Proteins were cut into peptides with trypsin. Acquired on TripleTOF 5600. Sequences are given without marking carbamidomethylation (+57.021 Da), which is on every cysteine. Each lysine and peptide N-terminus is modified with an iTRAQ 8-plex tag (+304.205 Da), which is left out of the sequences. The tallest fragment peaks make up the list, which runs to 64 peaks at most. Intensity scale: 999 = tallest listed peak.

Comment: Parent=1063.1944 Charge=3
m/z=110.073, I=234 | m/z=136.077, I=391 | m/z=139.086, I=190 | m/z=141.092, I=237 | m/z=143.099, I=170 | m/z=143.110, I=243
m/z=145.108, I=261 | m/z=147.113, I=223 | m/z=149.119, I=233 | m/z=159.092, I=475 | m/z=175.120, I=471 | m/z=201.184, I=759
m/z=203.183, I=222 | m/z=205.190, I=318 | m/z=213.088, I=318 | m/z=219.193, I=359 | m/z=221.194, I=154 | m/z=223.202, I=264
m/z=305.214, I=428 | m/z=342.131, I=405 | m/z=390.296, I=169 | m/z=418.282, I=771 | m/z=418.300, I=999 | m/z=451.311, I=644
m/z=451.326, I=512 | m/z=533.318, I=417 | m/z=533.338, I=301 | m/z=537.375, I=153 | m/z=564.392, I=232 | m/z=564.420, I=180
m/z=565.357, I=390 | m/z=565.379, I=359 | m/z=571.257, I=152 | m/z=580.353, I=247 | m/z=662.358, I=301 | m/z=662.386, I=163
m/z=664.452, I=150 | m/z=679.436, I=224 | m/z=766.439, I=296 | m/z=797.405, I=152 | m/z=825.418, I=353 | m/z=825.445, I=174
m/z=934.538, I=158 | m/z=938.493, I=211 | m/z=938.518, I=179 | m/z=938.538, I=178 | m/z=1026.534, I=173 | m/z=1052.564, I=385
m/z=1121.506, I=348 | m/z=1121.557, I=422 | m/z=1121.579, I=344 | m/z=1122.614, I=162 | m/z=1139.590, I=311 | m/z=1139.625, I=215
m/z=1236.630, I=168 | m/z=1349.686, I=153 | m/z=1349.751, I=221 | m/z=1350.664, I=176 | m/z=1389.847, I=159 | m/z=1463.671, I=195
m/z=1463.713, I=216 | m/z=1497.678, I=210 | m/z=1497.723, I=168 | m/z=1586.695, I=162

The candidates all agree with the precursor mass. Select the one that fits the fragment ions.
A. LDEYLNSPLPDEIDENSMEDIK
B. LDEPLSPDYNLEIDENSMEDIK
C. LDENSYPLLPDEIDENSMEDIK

Result: A, LDEYLNSPLPDEIDENSMEDIK. b and y ion matches: 14 for A, 8 for B and 10 for C.

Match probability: 99%
Peak assignments: 451.311 -> y(1), 564.392 -> y(2), 679.436 -> y(3), 1026.534 -> y(6), 1497.723 -> y(10), 418.300 -> b(1), 533.318 -> b(2), 662.358 -> b(3), 825.418 -> b(4), 938.518 -> b(5), 1052.564 -> b(6), 1139.590 -> b(7), 1236.630 -> b(8), 1349.751 -> b(9), 662.386 -> y(3)-NH3, 1121.579 -> b(7)-H2O, 390.296 -> a(1), 136.077 -> Imm-Y